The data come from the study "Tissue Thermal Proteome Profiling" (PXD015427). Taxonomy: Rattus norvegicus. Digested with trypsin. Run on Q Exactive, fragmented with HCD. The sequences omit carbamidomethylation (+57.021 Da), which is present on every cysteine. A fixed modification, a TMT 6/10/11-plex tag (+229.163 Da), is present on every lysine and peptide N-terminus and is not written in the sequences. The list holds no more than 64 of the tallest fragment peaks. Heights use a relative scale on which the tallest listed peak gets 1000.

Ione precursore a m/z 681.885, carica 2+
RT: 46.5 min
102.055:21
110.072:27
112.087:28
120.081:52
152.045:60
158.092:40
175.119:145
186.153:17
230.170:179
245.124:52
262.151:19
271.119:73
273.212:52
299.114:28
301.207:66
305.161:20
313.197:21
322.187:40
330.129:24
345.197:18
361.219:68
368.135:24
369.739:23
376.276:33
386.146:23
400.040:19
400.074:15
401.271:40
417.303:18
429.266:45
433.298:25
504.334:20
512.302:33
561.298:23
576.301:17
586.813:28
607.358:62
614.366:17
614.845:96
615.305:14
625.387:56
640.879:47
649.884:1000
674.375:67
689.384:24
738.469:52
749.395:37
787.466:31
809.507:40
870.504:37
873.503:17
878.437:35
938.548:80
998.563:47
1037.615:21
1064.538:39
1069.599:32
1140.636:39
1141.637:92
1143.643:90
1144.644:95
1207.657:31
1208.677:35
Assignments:
175.119 → y1 +R
262.151 → y2 +S
361.219 → y3 +V
561.298 → y5 +AE
787.466 → y7 +LL
301.207 → b1 +A
429.266 → b2 +Q
576.301 → b3 +M[Oxidation]
689.384 → b4 +L
873.503 → b6 +LA
158.092 → y1-NH3
245.124 → y2-NH3
870.504 → y8-CH4SO
998.563 → y9-CH4SO
512.302 → b3-CH4SO
625.387 → b4-CH4SO
738.469 → b5-CH4SO
809.507 → b6-CH4SO
938.548 → b7-CH4SO
1037.615 → b8-CH4SO
273.212 → a1
401.271 → a2
649.884 → prec-CH4SO++
102.055 → Imm-E
112.087 → Imm-R-NH3
230.170 → cleaved tag
Putative peptide: AQM[Oxidation]LLAEVSR
Match confidence: 99%
Not ruled out: n/a
PTMs: oxidation on M3 | Formula: C55[13C]4H104N15[15N]O18S | Calculated monoisotopic mass: 1361.7540 Da | Share of listed intensity explained: 61% | Cleavages seen: 9 of 9 | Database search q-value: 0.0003 | Residues the ladder does not order: none